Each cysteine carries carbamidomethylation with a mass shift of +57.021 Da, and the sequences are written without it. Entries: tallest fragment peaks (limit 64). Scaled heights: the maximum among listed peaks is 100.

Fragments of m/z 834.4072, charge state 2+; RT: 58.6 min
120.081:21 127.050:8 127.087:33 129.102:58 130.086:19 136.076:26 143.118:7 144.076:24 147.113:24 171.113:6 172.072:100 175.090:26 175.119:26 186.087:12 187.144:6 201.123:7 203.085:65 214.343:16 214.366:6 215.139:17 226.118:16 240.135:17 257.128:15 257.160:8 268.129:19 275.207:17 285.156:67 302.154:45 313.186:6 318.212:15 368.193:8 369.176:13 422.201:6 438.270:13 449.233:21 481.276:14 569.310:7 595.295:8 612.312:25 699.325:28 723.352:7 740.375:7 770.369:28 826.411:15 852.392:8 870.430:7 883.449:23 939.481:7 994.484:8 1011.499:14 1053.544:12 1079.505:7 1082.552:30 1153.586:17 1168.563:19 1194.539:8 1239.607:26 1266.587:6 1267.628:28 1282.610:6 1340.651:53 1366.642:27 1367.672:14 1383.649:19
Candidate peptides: unidentified
Measured neutral mass: 1666.800 Da

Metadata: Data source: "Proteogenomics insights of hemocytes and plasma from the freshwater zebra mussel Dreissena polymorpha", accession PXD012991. Taxonomy: Dreissena polymorpha. Proteins were cut into peptides with trypsin. For these measurements the instrument was Q Exactive.